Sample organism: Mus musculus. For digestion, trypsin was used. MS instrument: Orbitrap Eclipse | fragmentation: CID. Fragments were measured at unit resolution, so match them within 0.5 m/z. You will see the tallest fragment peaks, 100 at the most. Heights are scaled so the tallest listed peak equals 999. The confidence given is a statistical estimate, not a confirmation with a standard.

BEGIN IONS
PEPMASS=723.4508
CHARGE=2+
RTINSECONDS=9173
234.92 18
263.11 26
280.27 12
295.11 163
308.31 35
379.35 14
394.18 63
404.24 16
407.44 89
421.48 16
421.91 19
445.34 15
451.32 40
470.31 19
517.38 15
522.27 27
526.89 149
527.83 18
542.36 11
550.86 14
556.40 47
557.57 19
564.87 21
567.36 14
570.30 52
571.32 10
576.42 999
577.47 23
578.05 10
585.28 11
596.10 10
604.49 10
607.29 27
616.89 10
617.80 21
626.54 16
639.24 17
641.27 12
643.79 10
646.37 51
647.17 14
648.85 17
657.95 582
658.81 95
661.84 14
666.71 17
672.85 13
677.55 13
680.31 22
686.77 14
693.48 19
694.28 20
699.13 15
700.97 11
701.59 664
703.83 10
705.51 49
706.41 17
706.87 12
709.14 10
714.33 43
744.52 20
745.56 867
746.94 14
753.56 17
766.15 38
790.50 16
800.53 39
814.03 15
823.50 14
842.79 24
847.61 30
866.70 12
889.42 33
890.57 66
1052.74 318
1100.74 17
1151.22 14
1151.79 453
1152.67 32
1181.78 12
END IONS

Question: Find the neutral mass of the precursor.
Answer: 1444.887 Da = 2 × (m/z − 1.00728).

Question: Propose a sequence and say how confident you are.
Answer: (tmtpro)-VLEVPPIVYL [almost certain]

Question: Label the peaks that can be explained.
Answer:
ion	m/z
y2	295.11
y3	394.18
b3	646.37
y6	701.59
b4	745.56
y7	800.53
b5	842.79
b7	1052.74
b8	1151.79
b8 isotope	1152.67

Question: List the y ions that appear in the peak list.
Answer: y2, y3, y6 and y7.